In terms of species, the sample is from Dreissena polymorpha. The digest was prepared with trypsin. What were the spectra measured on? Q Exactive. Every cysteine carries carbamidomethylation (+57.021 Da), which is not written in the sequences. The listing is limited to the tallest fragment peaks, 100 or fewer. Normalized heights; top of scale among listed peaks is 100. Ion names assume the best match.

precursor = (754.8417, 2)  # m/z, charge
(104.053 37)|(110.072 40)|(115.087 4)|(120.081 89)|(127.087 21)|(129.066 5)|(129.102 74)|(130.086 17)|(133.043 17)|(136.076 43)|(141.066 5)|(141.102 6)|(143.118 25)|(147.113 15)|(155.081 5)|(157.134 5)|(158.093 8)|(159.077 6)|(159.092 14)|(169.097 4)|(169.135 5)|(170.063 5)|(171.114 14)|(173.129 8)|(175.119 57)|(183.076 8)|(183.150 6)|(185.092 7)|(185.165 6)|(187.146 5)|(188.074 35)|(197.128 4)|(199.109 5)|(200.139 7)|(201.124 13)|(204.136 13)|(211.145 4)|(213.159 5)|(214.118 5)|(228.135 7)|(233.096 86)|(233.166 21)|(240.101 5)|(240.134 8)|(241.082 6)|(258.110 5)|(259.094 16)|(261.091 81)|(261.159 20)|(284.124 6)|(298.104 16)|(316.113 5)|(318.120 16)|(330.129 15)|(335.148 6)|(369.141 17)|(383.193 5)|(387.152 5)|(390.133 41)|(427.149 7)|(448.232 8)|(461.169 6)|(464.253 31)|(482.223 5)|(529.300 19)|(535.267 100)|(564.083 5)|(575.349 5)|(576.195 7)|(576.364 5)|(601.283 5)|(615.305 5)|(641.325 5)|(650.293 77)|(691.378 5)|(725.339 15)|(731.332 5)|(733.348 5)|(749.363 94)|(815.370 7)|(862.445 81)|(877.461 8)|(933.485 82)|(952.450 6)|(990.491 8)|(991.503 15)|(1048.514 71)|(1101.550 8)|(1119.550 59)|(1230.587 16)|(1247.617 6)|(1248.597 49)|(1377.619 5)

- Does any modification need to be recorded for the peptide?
  Nope.

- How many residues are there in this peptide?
  13 residues.

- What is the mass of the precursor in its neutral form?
  Multiplying (m/z − 1.00728) by 2 gives a neutral mass of 1507.669 Da.

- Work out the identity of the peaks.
  104.053: immonium M | 133.043: immonium C(cam) | 158.093: y1-NH3 | 173.129: int SL-CO | 175.119: y1 | 185.165: int LV-CO | 201.124: int SL | 213.159: int LV | 233.096: a2 | 241.082: int EE-H2O | 258.110: int ADA | 259.094: int EE | 261.091: b2 | 298.104: int EAD-H2O | 316.113: int EAD | 318.120: y2-NH3 | 330.129: int EEA | 335.148: y2 | 387.152: int EADA | 390.133: b3 | 448.232: y3 | 461.169: b4 | 535.267: y4 | 576.195: b5 | 650.293: y5 | 749.363: y6 | 862.445: y7 | 933.485: y8 | 1048.514: y9 | 1101.550: y10-H2O | 1119.550: y10 | 1230.587: y11-H2O | 1248.597: y11 | 1377.619: y12

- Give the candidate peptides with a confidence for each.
  MEEADALVDSLCR
Posterior probability: 99%
Runners-up: none close

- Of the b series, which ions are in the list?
  b2, b3, b4 and b5.

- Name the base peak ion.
  At m/z 535.267 the ion is y4, which denotes the last 4 residues (SLCR), charge 1+.

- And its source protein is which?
  26S proteasome non-ATPase regulatory subunit 1/RPN2 N-terminal domain-containing protein (DPMN_138149, A0A9D4G390), residues 576 to 588.

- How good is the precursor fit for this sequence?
  The m/z should be 754.8396 in theory, so the error is +2.8 ppm.